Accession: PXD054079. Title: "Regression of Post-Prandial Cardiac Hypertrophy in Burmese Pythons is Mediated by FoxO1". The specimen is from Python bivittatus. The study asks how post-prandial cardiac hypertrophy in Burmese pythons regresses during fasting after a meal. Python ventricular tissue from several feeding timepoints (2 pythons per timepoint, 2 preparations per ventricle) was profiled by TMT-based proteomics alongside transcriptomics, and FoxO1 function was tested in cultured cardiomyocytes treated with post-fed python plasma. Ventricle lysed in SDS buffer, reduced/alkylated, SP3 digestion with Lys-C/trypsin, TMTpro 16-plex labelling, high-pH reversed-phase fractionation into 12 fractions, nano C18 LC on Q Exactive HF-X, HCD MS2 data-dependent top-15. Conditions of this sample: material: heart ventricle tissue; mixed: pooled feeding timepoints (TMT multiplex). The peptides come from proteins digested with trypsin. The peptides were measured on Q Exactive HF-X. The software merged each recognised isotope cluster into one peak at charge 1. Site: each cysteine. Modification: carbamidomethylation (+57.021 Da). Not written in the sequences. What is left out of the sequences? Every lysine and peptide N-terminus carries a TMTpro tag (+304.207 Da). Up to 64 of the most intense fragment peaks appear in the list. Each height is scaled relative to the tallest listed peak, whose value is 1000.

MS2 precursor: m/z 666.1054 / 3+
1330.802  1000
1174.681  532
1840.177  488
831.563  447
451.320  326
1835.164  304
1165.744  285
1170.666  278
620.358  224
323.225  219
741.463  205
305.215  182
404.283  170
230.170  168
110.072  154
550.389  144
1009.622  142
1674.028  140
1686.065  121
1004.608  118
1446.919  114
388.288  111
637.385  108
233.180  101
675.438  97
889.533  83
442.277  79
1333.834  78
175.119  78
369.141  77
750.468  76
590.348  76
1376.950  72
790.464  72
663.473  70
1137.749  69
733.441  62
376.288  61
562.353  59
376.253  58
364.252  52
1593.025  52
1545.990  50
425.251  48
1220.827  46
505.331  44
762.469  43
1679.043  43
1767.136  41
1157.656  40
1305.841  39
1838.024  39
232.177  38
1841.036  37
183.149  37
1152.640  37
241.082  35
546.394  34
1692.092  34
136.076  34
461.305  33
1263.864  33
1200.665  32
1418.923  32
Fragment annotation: 451.320 -> y1; 550.389 -> y2; 663.473 -> y3; 831.563 -> y5; 1263.864 -> y6; 1376.950 -> y7; 1593.025 -> y9; 404.283 -> b1; 505.331 -> b2; 620.358 -> b3; 733.441 -> b4; 1165.744 -> b5; 1333.834 -> b7; 1446.919 -> b8; 1545.990 -> b9; 376.288 -> a1; 1137.749 -> a5; 1305.841 -> a7; 1418.923 -> a8; 762.469 -> internal TDLK; 305.215 -> whole tag
Suggested sequence: VTDLKPAIVK (99%)
Chemical formula: C74[13C]21H165N15[15N]6O23
Precursor mass error: +1.5 ppm
Explained intensity: 32%
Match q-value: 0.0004
Species: Python bivittatus
Precursor neutral mass: 1995.294 Da
Order taken from the database: P6-A7